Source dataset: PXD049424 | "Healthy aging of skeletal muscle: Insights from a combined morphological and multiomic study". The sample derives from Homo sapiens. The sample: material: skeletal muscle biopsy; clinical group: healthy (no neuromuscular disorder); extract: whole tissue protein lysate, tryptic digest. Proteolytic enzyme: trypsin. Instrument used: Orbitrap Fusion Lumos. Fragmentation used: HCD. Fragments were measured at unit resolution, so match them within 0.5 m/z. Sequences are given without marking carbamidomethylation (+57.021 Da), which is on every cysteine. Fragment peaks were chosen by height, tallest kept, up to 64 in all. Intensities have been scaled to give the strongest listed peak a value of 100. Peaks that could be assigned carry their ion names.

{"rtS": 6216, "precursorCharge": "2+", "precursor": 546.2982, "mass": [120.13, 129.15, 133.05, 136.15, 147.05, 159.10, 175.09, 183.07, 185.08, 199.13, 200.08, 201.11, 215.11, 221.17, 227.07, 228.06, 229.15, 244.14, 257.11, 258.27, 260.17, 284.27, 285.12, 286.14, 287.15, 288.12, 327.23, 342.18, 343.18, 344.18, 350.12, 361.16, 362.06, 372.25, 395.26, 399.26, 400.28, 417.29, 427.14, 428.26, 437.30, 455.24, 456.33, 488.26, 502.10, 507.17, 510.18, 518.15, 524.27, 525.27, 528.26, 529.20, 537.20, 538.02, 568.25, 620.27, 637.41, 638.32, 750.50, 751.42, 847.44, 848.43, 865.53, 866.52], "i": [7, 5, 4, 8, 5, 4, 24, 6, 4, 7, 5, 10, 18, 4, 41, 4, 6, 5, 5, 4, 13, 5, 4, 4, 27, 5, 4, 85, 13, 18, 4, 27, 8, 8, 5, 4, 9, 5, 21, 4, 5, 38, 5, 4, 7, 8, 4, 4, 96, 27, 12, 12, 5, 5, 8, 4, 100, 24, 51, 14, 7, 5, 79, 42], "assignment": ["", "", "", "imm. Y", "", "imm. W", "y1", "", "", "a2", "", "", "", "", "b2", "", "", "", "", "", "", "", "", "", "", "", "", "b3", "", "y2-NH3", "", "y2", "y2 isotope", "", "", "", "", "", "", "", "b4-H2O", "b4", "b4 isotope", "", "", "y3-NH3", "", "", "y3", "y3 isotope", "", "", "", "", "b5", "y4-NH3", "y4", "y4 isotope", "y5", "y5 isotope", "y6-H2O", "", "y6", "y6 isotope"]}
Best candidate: [+27.9949]-VVDLLYWR 0.85
Chemical formula: C53H78N12O13
Theoretical neutral mass: 1090.5811 Da
Precursor mass error: +0.7 ppm
Explained intensity: 72%
Bonds covered: 6 of 7
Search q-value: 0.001
Protein match: Reticulon-4 (RTN4, Q9NQC3)
Position in protein: 1005-1012
Taxon: Homo sapiens
Residues the ladder does not order: V1-V2